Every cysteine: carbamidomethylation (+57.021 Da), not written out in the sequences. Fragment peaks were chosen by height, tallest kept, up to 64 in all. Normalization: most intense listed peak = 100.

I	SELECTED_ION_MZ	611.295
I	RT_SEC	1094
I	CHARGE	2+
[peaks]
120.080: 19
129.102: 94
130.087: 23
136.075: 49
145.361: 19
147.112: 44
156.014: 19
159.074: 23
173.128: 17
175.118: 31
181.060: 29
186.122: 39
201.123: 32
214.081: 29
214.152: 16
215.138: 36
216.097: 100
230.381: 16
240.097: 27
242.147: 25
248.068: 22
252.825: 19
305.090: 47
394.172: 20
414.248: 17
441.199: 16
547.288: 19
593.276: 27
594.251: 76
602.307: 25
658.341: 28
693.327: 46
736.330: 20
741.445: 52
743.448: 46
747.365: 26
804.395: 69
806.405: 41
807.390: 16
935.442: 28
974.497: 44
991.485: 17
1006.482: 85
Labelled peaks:
  147.112 y1+ +K
  394.172 y3+ +SC
  594.251 y5+ +AE
  693.327 y6+ +V
  806.405 y7+ +L
  935.442 y8+ +E
  1006.482 y9+ +A
  216.097 b2+ +SQ
  129.102 y1-H2O+
  130.087 y1-NH3+
Shortlist:
1. SQAELVAESCK: 0.99
Modified residues: only the fixed ones
Molecular formula: C49H84N14O20S
Organism: Caenorhabditis elegans
Observed mass: 1220.575 Da
Residues the ladder does not order: S1-Q2, A7-E8, S9-C10

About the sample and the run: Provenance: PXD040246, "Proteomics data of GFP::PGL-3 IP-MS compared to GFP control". The sample is from Caenorhabditis elegans. Sample details: material: embryos; treatment: heat stress (26 °C); extract: GFP-Trap immunoprecipitation. Protein cleavage by trypsin. How were the spectra acquired? On Orbitrap Exploris 480, using HCD.